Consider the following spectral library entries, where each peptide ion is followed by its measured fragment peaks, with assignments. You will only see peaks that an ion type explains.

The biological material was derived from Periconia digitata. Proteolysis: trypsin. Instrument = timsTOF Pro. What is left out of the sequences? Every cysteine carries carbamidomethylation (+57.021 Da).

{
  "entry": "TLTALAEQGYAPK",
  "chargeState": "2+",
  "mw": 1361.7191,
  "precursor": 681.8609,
  "peaks": [[863.421, 1.000, "y8"], [1148.593, 0.734, "y11"], [976.505, 0.596, "y9"], [792.383, 0.456, "y7"], [1047.539, 0.396, "y10"], [535.287, 0.208, "y5"], [663.344, 0.191, "y6"], [1362.722, 0.189, "precursor"], [369.210, 0.175, "b4-H2O"], [1130.570, 0.136, "y11-H2O"], [553.335, 0.109, "b6-H2O"], [482.291, 0.085, "b5-H2O"], [500.307, 0.083, "b5"], [387.223, 0.078, "b4"], [316.182, 0.075, "b3"], [845.422, 0.063, "y8-H2O"], [571.344, 0.058, "b6"], [298.174, 0.056, "b3-H2O"], [1244.658, 0.054, "y12-NH3"], [1119.567, 0.052, "b11"], [646.318, 0.052, "y6-NH3"], [472.308, 0.052, "a5"], [244.161, 0.049, "y2"], [700.383, 0.042, "b7"], [1030.516, 0.040, "b10-H2O"], [774.373, 0.037, "y7-H2O"], [286.176, 0.036, "internal LTA"], [478.260, 0.025, "y4"], [811.424, 0.024, "b8-NH3"], [867.458, 0.021, "b9-H2O"], [1261.673, 0.020, "y12"], [885.461, 0.017, "b9"], [357.213, 0.017, "internal TALA"], [1101.554, 0.016, "b11-H2O"]]
}
Estimated confidence: 99%